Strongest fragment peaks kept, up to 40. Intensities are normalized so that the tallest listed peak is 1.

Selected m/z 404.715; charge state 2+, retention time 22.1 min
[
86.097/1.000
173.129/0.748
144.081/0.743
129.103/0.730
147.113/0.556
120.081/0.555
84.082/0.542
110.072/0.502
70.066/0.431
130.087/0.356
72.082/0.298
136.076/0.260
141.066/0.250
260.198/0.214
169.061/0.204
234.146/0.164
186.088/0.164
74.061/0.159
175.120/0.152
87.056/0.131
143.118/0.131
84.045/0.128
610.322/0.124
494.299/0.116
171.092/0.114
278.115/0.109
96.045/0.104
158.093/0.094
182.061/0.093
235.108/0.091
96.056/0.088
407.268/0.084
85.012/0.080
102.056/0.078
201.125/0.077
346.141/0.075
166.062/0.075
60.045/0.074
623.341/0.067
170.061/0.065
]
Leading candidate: ANESFLK (firm)
Theoretical neutral mass: 807.4127 Da
Bond coverage: 5 of 6
Order taken from the database: A1-N2
Fragment assignments: 147.11 (y1 +K), 260.20 (y2 +L), 407.27 (y3 +F), 494.30 (y4 +S), 623.34 (y5 +E), 186.09 (b2 +AN), 129.10 (y1-H2O), 130.09 (y1-NH3), 169.06 (b2-NH3), 158.09 (a2), 60.05 (imm. S), 84.05 (imm. E-H2O), 84.08 (imm. K-NH3), 86.10 (imm. L/I), 87.06 (imm. N), 102.06 (imm. E), 120.08 (imm. F)

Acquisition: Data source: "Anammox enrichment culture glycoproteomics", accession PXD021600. Species in the dataset: Candidatus Kuenenia stuttgartensis and Candidatus Brocadia sapporoensis. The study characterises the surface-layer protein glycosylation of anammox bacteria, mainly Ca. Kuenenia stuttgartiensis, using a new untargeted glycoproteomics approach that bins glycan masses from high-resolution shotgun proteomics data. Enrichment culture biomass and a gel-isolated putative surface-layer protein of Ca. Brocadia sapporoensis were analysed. Recorded for this sample: material: enrichment culture biomass. The digesting enzyme was trypsin. Fragmentation by HCD; spectra measured on Q Exactive.